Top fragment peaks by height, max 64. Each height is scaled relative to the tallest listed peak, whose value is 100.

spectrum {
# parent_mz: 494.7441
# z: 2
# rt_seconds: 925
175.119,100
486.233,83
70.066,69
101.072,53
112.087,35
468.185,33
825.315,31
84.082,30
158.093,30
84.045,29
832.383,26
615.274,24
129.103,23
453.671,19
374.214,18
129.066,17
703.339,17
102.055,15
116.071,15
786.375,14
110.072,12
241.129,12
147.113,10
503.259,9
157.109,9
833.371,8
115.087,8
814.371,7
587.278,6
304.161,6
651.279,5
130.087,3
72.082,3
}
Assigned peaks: y1 (175.119); y3 (374.214); y4 (503.259); y6 (703.339); y7 (832.383); b4 (486.233); b5 (615.274); b7 (814.371); y1-H2O (157.109); y1-NH3 (158.093); a5 (587.278); a7 (786.375); imm. E-H2O (84.045); imm. Q (101.072); imm. E (102.055); imm. R-NH3 (112.087)
Possible sequences:
1. REAEEQAR (99%)
Chemical formula: C38H65N15O16
Mass error: +0.3 ppm
Share of listed intensity explained: 61%
Bond coverage: 5 of 7
Organism: Leishmania mexicana
Measured neutral mass: 987.474 Da

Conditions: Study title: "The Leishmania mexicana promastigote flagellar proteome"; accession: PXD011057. Origin (species): Leishmania mexicana MHOM/GT/2001/U1103. Sample conditions: run type: fraction series; time: promastigote stage; material: deflagellated cell bodies; extract: detergent-soluble (1% octylglucoside supernatant); fraction: gel slice 3. Protease for the digest: trypsin. The data come from Q Exactive.